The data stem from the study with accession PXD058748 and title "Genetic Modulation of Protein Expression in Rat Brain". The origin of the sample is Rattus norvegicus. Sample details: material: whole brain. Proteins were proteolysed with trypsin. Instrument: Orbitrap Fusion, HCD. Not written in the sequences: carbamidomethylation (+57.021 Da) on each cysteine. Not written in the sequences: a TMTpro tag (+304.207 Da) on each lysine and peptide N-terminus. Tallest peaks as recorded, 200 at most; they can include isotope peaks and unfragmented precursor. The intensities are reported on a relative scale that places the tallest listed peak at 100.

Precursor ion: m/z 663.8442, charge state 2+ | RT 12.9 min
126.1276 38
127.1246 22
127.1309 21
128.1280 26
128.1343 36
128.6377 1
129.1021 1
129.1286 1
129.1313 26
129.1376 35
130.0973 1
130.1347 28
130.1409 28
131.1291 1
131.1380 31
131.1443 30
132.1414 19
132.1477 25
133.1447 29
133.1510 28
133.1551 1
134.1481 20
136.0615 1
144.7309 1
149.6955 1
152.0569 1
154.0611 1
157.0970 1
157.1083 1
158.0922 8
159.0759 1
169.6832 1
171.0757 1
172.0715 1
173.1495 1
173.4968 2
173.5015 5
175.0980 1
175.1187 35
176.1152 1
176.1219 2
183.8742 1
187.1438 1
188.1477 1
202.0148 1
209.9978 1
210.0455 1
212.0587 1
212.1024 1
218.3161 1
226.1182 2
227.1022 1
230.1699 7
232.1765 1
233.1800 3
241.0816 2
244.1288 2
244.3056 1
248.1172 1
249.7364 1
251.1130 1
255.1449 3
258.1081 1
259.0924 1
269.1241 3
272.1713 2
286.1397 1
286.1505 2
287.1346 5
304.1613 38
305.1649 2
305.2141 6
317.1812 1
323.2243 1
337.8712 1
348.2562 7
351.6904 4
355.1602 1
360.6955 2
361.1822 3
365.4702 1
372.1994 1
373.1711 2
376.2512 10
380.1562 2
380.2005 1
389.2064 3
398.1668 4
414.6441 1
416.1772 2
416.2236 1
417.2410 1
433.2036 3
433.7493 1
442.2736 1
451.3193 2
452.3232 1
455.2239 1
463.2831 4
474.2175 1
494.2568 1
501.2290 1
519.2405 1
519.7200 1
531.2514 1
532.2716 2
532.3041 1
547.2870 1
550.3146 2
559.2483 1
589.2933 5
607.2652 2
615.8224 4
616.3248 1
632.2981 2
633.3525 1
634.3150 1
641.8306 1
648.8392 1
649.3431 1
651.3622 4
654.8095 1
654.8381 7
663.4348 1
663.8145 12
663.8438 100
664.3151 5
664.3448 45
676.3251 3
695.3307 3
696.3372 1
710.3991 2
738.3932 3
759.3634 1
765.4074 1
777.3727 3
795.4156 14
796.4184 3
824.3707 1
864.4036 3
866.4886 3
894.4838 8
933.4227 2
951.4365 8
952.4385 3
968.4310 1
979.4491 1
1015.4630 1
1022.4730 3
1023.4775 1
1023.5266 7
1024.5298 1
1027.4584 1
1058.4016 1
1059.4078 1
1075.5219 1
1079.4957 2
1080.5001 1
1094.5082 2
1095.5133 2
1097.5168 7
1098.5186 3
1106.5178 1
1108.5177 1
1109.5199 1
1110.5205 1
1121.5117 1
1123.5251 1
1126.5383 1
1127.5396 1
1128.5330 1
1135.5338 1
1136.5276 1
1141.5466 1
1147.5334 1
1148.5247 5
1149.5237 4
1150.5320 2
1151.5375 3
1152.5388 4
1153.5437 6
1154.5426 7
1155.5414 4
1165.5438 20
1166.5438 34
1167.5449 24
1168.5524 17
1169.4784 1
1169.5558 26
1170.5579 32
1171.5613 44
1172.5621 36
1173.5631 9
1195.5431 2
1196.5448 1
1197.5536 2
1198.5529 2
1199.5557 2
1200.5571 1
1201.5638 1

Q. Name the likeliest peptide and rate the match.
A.
* ASSTSGVEER: 99%

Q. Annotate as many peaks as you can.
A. 175.1187 is y1; 304.1613 is y2; 433.2036 is y3; 532.2716 is y4; 589.2933 is y5; 676.3251 is y6; 777.3727 is y7; 864.4036 is y8; 951.4365 is y9; 376.2512 is b1; 463.2831 is b2; 550.3146 is b3; 651.3622 is b4; 738.3932 is b5; 795.4156 is b6; 894.4838 is b7; 1023.5266 is b8; 157.1083 is y1-H2O; 158.0922 is y1-NH3; 286.1505 is y2-H2O; 287.1346 is y2-NH3; 416.1772 is y3-NH3; 759.3634 is y7-H2O; 933.4227 is y9-H2O; 532.3041 is b3-H2O; 633.3525 is b4-H2O; 348.2562 is a1; 710.3991 is a5; 866.4886 is a7; 654.8381 is precursor-H2O^2; 663.8438 is precursor^2; 226.1182 is int. SGV-H2O; 244.1288 is int. SGV; 286.1397 is int. GVE; 373.1711 is int. SGVE; 305.2141 is whole tag; 126.1276 is tag reporter; 127.1246 is tag reporter; 127.1309 is tag reporter; 128.1280 is tag reporter; 128.1343 is tag reporter; 129.1286 is tag reporter; 129.1313 is tag reporter; 129.1376 is tag reporter; 130.1347 is tag reporter; 130.1409 is tag reporter; 131.1380 is tag reporter; 131.1443 is tag reporter; 132.1414 is tag reporter; 132.1477 is tag reporter; 133.1447 is tag reporter; 133.1510 is tag reporter; 133.1551 is tag reporter; 134.1481 is tag reporter; 176.1219 is y1+i; 305.1649 is y2+i; 664.3448 is precursor^2+i; 796.4184 is b6+i; 952.4385 is y9+i; 1024.5298 is b8+i

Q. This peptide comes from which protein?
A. ADP-ribosylation factor-like protein 6-interacting protein 4 (Arl6ip4, Q4V8I5), residues 47 to 56.

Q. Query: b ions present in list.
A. b1, b2, b3, b4, b5, b6, b7 and b8.

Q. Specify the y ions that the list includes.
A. y1, y2, y3, y4, y5, y6, y7, y8 and y9.

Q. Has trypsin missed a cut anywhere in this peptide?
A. No, none.